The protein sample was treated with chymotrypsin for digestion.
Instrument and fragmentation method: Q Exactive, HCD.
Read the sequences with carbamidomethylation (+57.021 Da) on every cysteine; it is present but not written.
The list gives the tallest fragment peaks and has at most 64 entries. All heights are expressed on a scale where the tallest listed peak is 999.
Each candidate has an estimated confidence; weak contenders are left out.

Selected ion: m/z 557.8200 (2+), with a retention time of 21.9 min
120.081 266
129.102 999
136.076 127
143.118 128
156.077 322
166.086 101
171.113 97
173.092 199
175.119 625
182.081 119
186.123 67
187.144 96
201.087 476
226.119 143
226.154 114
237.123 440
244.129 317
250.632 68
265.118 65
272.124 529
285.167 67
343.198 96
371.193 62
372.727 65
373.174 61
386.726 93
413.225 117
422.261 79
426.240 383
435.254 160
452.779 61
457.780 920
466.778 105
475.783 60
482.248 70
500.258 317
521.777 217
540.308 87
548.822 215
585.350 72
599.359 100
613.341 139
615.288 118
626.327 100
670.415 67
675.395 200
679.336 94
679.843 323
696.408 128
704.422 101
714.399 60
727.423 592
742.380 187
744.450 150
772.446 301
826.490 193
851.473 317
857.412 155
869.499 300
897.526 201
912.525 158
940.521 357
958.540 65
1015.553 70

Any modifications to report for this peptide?
No modification to report.

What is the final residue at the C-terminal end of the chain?
Arginine (R)

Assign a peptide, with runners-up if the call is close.
1) AEAVGASRVVR, 0.99

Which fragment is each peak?
457.780 -> y9^2, 175.119 -> y1, 727.423 -> y7-17, 272.124 -> b3, 201.087 -> b2, 940.521 -> b10, 244.129 -> a3, 897.526 -> y9-17, 173.092 -> a2, 826.490 -> y8-17, 742.380 -> b8, 912.525 -> a10, 744.450 -> y7, 143.118 -> AV-28 internal, 599.359 -> y5-17, 171.113 -> AV internal, 343.198 -> a4, 422.261 -> y8^2, 372.727 -> y7^2, 371.193 -> b4